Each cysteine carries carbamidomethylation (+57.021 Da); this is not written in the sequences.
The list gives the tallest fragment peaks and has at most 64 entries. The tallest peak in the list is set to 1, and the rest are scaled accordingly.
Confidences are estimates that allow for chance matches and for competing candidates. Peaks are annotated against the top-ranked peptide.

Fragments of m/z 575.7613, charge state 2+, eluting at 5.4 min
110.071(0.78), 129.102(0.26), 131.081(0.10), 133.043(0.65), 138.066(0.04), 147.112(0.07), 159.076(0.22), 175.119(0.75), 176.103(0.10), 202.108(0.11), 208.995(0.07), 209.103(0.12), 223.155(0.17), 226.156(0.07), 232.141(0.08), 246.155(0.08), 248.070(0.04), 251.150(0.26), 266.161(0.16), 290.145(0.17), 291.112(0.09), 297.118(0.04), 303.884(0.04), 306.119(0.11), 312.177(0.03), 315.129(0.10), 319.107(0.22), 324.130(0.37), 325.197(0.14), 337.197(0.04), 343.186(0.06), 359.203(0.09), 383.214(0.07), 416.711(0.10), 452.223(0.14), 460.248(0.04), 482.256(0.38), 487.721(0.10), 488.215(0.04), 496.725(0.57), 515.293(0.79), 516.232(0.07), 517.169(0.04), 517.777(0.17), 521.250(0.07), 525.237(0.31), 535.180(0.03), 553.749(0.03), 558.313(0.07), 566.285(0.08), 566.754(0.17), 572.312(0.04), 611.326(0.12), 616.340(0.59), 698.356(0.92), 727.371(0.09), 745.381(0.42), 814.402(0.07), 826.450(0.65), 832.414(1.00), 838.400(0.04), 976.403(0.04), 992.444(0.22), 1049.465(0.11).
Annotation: 175.12 y1, 290.15 y2, 515.29 y4, 616.34 y5, 745.38 y6, 832.41 y7, 416.71 y7²⁺, 992.44 y8, 496.73 y8²⁺, 1049.47 y9, 525.24 y9²⁺, 159.08 b2, 319.11 b3, 535.18 b5, 976.40 b9, 727.37 y6-H2O, 814.40 y7-H2O, 487.72 y8-H2O²⁺, 488.22 y8-NH3²⁺, 516.23 y9-H2O²⁺, 517.17 b5-H2O, 131.08 a2, 291.11 a3, 566.75 p-H2O²⁺, 226.16 PK internal, 248.07 CS internal, 133.04 imm C(cam)
Interpretation: TGCSETPKN(deam)R
Confidence: almost certain, 99%
Calculated mass: 1149.5084 Da
Bond coverage: 8 of 9
Protein's organism: Homo sapiens
Neutral mass: 1149.508 Da
Residues the ladder does not order: P7-K8

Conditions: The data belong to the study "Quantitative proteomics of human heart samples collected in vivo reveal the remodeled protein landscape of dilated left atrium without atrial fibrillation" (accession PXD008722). organism=Homo sapiens. Sample details: material: right atrium biopsy; clinical group: mitral valve regurgitation; fraction: 2. Protein cleavage by trypsin. How were the spectra acquired? On Q Exactive, using HCD.